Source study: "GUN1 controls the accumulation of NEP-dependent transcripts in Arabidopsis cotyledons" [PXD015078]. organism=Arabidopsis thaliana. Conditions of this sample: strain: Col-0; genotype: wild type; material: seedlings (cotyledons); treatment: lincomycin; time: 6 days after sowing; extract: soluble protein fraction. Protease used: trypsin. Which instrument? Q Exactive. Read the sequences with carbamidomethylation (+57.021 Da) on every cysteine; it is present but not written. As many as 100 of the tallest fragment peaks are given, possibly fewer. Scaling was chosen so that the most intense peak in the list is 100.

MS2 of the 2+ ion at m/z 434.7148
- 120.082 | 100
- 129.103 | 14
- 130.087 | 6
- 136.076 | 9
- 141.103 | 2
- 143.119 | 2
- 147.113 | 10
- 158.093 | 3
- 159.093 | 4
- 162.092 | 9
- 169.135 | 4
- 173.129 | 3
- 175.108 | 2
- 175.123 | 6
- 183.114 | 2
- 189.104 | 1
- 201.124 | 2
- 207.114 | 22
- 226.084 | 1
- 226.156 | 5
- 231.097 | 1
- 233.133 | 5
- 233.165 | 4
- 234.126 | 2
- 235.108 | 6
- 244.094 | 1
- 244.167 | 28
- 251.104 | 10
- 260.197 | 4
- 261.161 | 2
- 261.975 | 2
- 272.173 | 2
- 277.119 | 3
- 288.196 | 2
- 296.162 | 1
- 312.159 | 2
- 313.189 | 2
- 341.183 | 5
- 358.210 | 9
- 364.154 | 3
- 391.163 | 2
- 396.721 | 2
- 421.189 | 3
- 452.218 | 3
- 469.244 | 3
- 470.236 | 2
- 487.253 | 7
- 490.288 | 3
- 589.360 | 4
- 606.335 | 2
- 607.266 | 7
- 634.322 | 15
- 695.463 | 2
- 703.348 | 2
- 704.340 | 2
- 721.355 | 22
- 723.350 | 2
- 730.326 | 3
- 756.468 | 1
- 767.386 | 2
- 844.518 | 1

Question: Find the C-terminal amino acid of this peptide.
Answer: That is lysine (K).

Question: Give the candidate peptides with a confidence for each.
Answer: FSFENPK
P(correct): 99%

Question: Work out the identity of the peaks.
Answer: [(120.082, "immonium F"), (129.103, "y1-18"), (130.087, "y1-17"), (147.113, "y1"), (207.114, "a2"), (226.084, "EN-18 internal"), (226.156, "y2-18"), (235.108, "b2"), (244.094, "EN internal"), (244.167, "y2"), (277.119, "FE internal"), (341.183, "y3-17"), (358.210, "y3"), (364.154, "SFE internal"), (391.163, "FEN internal"), (469.244, "y4-18"), (487.253, "y4"), (634.322, "y5"), (703.348, "y6-18"), (721.355, "y6")]